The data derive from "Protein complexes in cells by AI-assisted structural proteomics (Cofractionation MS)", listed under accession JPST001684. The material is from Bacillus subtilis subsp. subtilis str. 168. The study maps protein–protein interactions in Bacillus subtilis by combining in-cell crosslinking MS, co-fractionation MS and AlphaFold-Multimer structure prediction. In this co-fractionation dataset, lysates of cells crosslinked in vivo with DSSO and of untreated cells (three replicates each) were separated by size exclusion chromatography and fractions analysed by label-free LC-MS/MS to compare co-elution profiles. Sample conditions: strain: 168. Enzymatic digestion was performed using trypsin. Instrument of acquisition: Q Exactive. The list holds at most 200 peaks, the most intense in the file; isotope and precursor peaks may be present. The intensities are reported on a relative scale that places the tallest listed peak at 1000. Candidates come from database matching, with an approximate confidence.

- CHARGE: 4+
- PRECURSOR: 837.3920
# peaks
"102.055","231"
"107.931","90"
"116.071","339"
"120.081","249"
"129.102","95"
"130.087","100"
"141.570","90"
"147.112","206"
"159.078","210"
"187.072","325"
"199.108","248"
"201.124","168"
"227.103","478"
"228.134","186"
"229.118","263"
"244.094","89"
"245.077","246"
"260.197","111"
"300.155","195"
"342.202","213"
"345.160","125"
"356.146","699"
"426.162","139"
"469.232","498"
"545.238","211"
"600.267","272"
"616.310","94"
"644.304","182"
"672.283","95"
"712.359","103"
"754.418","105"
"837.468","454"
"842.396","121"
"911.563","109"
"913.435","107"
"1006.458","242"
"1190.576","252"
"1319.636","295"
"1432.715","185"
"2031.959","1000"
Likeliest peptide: DAINMVEAGADEVPEEIMLEAIM(ox)FGHEEIK - highly likely, 90%
PTMs: oxidation on M23; Monoisotopic mass: 3345.5455 Da; Mass error: -2.0 ppm; Intensity explained: 76%; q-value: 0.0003; Taxon: Bacillus subtilis; Neutral mass: 3345.539 Da
Peaks accounted for:
102.06 → imm E
120.08 → imm F
129.10 → y1-H2O
130.09 → y1-NH3
147.11 → y1
159.08 → a2
187.07 → b2
199.11 → internal-PE-CO
201.12 → internal-VE-CO
227.10 → internal-PE
228.13 → internal-IN
229.12 → internal-VE
244.09 → internal-GAD
245.08 → internal-DE
260.20 → y2
300.16 → b3
345.16 → internal-NMV
356.15 → internal-PEE
545.24 → b5
600.27 → internal-PEEIM
616.31 → a6
644.30 → b6
712.36 → y6
842.40 → y7-NH3
1006.46 → y8
1190.58 → y10
1319.64 → y11
1432.72 → y12
2031.96 → y17